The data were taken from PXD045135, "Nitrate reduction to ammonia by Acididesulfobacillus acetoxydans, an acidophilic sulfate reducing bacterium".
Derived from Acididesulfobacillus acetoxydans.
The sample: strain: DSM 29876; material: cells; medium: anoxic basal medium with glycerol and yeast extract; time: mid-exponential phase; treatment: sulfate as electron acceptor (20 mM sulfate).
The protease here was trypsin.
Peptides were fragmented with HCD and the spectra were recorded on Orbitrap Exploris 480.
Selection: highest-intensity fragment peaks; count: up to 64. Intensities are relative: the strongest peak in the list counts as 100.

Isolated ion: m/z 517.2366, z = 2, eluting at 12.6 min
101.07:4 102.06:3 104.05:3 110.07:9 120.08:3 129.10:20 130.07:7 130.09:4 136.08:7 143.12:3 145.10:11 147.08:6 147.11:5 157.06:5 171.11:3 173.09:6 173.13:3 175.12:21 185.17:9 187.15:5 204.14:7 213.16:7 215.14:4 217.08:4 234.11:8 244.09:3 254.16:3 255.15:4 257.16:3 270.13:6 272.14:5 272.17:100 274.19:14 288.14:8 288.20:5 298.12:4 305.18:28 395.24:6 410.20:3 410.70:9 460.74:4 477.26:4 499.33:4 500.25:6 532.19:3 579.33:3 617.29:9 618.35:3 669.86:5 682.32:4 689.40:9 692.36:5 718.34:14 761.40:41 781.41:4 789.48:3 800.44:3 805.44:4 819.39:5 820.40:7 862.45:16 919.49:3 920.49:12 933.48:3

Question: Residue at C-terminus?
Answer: Arginine, written R.

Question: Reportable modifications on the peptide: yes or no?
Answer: No, none to report.

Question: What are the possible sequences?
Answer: EWTTEDPR (confidence 0.95)

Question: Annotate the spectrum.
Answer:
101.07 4 ?
102.06 3 a1+
104.05 3 ?
110.07 9 ?
120.08 3 ?
129.10 20 ?
130.07 7 ?
130.09 4 ?
136.08 7 ?
143.12 3 ?
145.10 11 ?
147.08 6 ?
147.11 5 ?
157.06 5 ?
171.11 3 ?
173.09 6 ?
173.13 3 ?
175.12 21 y1+
185.17 9 ?
187.15 5 ?
204.14 7 ?
213.16 7 ?
215.14 4 ?
217.08 4 ?
234.11 8 ?
244.09 3 ?
254.16 3 y2-H2O+
255.15 4 y2-NH3+
257.16 3 ?
270.13 6 ?
272.14 5 ?
272.17 100 y2+
274.19 14 ?
288.14 8 a2+
288.20 5 ?
298.12 4 b2-H2O+
305.18 28 ?
395.24 6 ?
410.20 3 ?
410.70 9 ?
460.74 4 ?
477.26 4 ?
499.33 4 ?
500.25 6 ?
532.19 3 ?
579.33 3 ?
617.29 9 y5+
618.35 3 ?
669.86 5 ?
682.32 4 ?
689.40 9 ?
692.36 5 ?
718.34 14 y6+
761.40 41 ?
781.41 4 ?
789.48 3 ?
800.44 3 ?
805.44 4 ?
819.39 5 ?
820.40 7 ?
862.45 16 ?
919.49 3 ?
920.49 12 ?
933.48 3 ?

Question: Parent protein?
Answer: Glucokinase (DEACI_0420, A0A8S0WLI4), residues 58 to 65.

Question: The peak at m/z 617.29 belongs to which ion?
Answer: m/z 617.29: y5+, the last 5 residues (TEDPR), charge 1+.

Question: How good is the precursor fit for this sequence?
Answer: Error in ppm: +7.2 (calculated m/z 517.2329).

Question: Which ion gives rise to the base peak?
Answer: m/z 272.17 represents y2+, namely the last 2 residues (PR), charge 1+.